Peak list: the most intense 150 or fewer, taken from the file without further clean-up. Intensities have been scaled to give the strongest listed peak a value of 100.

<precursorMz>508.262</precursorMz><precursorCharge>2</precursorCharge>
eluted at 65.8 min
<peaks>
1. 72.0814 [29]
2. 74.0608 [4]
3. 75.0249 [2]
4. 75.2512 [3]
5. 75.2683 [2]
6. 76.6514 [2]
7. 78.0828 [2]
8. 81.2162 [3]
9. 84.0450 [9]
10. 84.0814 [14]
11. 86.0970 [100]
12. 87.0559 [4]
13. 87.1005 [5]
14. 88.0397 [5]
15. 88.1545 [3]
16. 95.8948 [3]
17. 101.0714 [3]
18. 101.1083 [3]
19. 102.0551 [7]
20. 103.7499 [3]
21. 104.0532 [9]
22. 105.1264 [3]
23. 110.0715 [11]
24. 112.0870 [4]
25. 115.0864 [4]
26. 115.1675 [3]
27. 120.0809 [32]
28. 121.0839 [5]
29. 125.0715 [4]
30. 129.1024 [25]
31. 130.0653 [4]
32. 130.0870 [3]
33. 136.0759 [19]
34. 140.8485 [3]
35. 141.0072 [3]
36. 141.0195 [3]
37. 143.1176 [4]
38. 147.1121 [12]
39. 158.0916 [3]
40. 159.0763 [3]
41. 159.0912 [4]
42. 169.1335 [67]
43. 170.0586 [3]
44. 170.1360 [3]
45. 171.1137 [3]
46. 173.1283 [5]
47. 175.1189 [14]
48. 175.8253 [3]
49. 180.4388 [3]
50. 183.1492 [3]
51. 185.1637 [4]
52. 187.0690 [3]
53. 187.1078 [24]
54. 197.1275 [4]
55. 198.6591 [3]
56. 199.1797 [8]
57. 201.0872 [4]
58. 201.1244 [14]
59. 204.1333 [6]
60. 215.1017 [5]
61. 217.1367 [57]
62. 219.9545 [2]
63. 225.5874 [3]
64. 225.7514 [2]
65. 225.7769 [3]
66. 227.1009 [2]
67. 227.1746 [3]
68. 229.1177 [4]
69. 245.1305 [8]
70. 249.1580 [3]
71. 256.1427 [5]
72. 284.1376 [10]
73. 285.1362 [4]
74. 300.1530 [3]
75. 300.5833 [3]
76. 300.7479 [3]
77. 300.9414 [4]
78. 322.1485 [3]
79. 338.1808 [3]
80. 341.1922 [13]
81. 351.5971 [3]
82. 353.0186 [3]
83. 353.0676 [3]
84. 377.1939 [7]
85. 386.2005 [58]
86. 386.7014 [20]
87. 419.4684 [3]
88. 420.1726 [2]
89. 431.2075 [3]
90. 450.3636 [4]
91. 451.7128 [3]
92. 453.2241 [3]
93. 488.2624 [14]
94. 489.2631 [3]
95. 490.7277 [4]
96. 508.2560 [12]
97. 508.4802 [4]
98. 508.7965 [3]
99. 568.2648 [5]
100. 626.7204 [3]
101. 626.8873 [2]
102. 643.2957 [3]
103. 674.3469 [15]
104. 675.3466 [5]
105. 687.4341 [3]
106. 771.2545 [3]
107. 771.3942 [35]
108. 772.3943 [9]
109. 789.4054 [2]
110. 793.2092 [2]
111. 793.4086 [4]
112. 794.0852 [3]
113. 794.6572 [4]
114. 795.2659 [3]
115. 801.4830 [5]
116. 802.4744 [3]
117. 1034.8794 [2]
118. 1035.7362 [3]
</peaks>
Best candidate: LMPWFHGK
Probability: 0.99
PTMs: none; Calculated mass: 1014.5109 Da; Explained intensity: 55%; Bond coverage: 7 of 7
Assignments: K-NH3 immonium 84.0814; L/I immonium 86.0970; L/I immonium isotope 87.1005; K immonium 101.1083; M immonium 104.0532; H immonium 110.0715; F immonium 120.0809; F immonium isotope 121.0839; y1-H2O 129.1024; y1-NH3 130.0870; y1 147.1121; W immonium 159.0912; y2-NH3 187.1078; y2 204.1333; a2 217.1367; b2 245.1305; PW-CO internal 256.1427; PW internal 284.1376; FH internal 285.1362; y3 341.1922; y6++ 386.2005; y6++ isotope 386.7014; PWF internal 431.2075; y7++ 451.7128; y4 488.2624; y4 isotope 489.2631; PWFH internal 568.2648; y5 674.3469; y5 isotope 675.3466; y6 771.3942; y6 isotope 772.3943

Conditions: The sample was sourced from Homo sapiens. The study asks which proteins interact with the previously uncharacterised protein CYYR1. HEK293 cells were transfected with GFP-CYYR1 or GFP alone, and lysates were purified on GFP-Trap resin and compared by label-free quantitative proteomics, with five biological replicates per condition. Sample conditions: strain: HEK293; material: cell lysate; extract: GFP-Trap affinity pull-down. Cleaved with trypsin. The fragmentation method was HCD, and the measurements were made on Q Exactive HF-X.